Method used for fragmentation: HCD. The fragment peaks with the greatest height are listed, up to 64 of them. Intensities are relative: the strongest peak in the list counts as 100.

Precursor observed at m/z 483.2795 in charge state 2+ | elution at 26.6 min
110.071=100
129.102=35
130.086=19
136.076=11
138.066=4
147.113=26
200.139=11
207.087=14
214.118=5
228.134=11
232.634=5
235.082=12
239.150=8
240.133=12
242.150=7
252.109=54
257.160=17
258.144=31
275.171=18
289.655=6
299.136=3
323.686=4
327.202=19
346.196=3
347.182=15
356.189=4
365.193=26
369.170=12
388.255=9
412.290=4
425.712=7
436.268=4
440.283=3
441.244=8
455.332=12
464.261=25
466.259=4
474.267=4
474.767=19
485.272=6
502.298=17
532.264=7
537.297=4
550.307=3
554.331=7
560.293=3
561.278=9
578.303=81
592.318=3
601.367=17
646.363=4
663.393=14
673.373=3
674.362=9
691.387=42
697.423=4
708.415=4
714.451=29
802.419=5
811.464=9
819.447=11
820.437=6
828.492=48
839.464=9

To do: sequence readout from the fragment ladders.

Given a precursor m/z of 483.2795 and a charge of 2+, the neutral mass equals 964.544 Da.

Here is the y series, read from the C-terminus and starting from water plus a proton (19.018):
y1 147.113: +128.095 = K
y2 275.171: +128.058 = Q
y3 388.255: +113.084 = L/I
y4 502.298: +114.043 = N
y5 601.367: +99.069 = V
y6 714.451: +113.084 = L/I
y7 828.492: +114.041 = N
Delta (MH+ - last y): 137.06 = H

Here is the b series, read from the N-terminus and starting from a proton (1.007):
b2 252.109: +251.102 = a mass that would fit H + N
b3 365.193: +113.084 = L/I
b4 464.261: +99.068 = V
b5 578.303: +114.042 = N
b6 691.387: +113.084 = L/I
b7 819.447: +128.060 = Q
Going from the last b ion to the whole peptide (MH+ minus water): 128.09 = K

With a calculated mass of 964.545 Da, HNLVNIQK is the matched peptide. The masses do not tell L from I, so that choice is not read from the ladders.

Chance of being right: 99%
Fragment assignments:
| m/z | ion |
|---|---|
| 147.113 | y1 |
| 275.171 | y2 |
| 388.255 | y3 |
| 502.298 | y4 |
| 601.367 | y5 |
| 714.451 | y6 |
| 828.492 | y7 |
| 252.109 | b2 |
| 365.193 | b3 |
| 464.261 | b4 |
| 232.634 | b4^2 |
| 578.303 | b5 |
| 289.655 | b5^2 |
| 691.387 | b6 |
| 346.196 | b6^2 |
| 819.447 | b7 |
| 129.102 | y1-H2O |
| 130.086 | y1-NH3 |
| 257.160 | y2-H2O |
| 258.144 | y2-NH3 |
| 485.272 | y4-NH3 |
| 697.423 | y6-NH3 |
| 811.464 | y7-NH3 |
| 235.082 | b2-NH3 |
| 347.182 | b3-H2O |
| 560.293 | b5-H2O |
| 561.278 | b5-NH3 |
| 673.373 | b6-H2O |
| 674.362 | b6-NH3 |
| 802.419 | b7-NH3 |
| 436.268 | a4 |
| 550.307 | a5 |
| 663.393 | a6 |
| 474.767 | parent-NH3^2 |
| 200.139 | int NL-CO |
| 214.118 | int VN |
| 228.134 | int NL |
| 242.150 | int IQ |
| 327.202 | int NLV |
| 440.283 | int LVNI |
| 441.244 | int NLVN |
| 110.071 | imm H |